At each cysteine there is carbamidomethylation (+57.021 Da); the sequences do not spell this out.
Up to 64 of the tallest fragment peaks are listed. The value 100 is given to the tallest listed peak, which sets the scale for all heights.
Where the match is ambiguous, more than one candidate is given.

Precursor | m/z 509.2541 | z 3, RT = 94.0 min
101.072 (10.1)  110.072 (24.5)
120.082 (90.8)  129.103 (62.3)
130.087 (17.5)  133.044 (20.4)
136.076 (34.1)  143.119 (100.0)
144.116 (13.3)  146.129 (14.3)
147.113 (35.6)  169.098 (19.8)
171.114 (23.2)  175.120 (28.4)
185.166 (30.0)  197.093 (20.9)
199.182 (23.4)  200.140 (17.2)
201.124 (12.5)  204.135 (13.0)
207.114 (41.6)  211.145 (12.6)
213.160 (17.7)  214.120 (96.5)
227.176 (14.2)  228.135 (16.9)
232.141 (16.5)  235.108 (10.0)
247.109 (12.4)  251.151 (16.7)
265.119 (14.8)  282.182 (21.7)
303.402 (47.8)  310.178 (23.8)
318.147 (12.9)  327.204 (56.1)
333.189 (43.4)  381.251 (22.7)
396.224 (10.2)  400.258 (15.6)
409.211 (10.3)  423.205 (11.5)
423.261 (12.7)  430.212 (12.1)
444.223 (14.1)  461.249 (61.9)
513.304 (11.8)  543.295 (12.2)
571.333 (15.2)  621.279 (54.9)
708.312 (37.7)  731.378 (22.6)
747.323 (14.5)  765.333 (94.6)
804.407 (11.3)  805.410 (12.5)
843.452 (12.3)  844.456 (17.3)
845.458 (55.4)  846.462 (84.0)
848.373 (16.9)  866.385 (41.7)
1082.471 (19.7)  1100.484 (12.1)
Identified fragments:
175.120: y1
232.141: y2
333.189: y3
461.249: y4
621.279: y5
708.312: y6
765.333: y7
866.385: y8
1100.484: y10
214.120: b2
327.204: b3
513.304: b5
444.223: y4-NH3
747.323: y7-H2O
848.373: y8-H2O
1082.471: y10-H2O
197.093: b2-NH3
310.178: b3-NH3
185.166: LV-CO internal
200.140: NL-CO internal
207.114: SF-CO internal
213.160: LV internal
228.135: NL internal
235.108: SF internal
101.072: Imm-Q
120.082: Imm-F
133.044: Imm-C(cam)
Top candidate: VNLVSFTGSCQTGR [0.99]
Calculated monoisotopic mass: 1524.7355 Da
Share of listed intensity explained: 51%
Bond coverage: 12 of 13
Protein: aldehyde dehydrogenase (NAD(+)) (Aldh7A1, Q8SXQ1)
Observed mass: 1524.740 Da
Residues the ladder does not order: V1-N2

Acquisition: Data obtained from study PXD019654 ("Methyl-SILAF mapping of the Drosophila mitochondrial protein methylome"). The sample analysed here came from Drosophila melanogaster. The proteins had been digested by trypsin. Precursor fragmentation: HCD.